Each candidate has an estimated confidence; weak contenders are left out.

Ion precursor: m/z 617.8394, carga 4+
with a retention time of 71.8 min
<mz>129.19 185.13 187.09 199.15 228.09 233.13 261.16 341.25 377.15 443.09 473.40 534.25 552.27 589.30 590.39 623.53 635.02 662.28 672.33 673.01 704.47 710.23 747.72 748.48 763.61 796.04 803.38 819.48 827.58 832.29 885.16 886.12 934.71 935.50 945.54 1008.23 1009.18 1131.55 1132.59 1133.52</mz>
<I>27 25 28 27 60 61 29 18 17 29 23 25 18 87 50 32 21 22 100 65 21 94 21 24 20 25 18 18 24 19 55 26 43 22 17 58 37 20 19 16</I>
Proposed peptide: GAVIIFVDKQEHADGLLKDLMR
Estimated confidence: 0.99
Other contenders: none
Calculated monoisotopic mass: 2467.3257 Da | Precursor error: +1.1 ppm | Explained intensity: 44% | Bond coverage: 13 of 21 | Precursor neutral mass: 2467.328 Da
Explained peaks:
- 534.25: y4
- 662.28: y5
- 945.54: y8
- 473.40: y8(2+)
- 1131.55: y10
- 635.02: y11(2+)
- 763.61: y13(2+)
- 827.58: y14(2+)
- 552.27: y14(3+)
- 885.16: y15(2+)
- 934.71: y16(2+)
- 623.53: y16(3+)
- 1008.23: y17(2+)
- 710.23: y18(3+)
- 747.72: y19(3+)
- 129.19: b2
- 228.09: b3
- 341.25: b4

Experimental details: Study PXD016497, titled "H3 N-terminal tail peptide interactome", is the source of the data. Material from Xenopus laevis was analysed. Conditions of this sample: material: egg extract; extract: biotinylated H3.3 N-terminal tail peptide pull-down, streptavidin beads. Proteins were cut into peptides with trypsin. The instrument was Orbitrap Fusion, and the fragmentation method was HCD. Low-resolution MS/MS; allow 0.5 m/z on fragment masses.